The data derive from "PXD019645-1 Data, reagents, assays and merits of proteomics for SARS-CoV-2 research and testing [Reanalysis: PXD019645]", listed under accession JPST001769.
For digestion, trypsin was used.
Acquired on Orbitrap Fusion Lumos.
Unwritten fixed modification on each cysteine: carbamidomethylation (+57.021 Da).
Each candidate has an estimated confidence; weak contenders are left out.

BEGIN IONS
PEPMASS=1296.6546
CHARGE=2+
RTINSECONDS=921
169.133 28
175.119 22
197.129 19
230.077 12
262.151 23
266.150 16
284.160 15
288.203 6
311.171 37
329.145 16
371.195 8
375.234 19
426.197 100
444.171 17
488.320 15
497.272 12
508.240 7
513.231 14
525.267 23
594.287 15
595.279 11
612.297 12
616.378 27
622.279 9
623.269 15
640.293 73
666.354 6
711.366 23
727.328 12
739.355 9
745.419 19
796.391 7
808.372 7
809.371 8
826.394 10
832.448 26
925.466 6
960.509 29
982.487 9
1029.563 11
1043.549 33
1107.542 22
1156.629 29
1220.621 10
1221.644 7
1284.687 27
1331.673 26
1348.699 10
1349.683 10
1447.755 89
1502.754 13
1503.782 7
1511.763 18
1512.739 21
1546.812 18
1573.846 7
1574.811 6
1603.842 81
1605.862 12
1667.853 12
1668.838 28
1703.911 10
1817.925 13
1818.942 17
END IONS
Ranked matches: {"VSPVNDVDVGVYQLM(+15.99)QSEQLLSR": "near certain"}
Molecular formula: C111H182N30O39S | Explained intensity: 76% | Backbone bonds with an ion: 19 of 22 | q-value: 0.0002 | Measured neutral mass: 2591.295 Da | Order not fixed by the main ion series: V1-P3, V4-N5
Peak assignments: y1 (175.119), y2 (262.151), b3-H2O (266.150), b3 (284.160), internal PVN (311.171), internal VND (329.145), internal EQL (371.195), y3 (375.234), internal PVND (426.197), internal NDVD (444.171), y4 (488.320), b5 (497.272), internal PVNDV (525.267), b6-H2O (594.287), b6-NH3 (595.279), b6 (612.297), y5 (616.378), internal PVNDVD (640.293), b7 (711.366), y6 (745.419), b8-NH3 (809.371), b8 (826.394), y7 (832.448), b9 (925.466), y8 (960.509), b10 (982.487), y9-CH4SO (1043.549), y9 (1107.542), y10-CH4SO (1156.629), y10 (1220.621), y11-CH4SO (1284.687), y11-NH3 (1331.673), y11 (1348.699), y12-CH4SO (1447.755), y12 (1511.763), y13-CH4SO (1546.812), y14-CH4SO (1603.842), y14 (1667.853)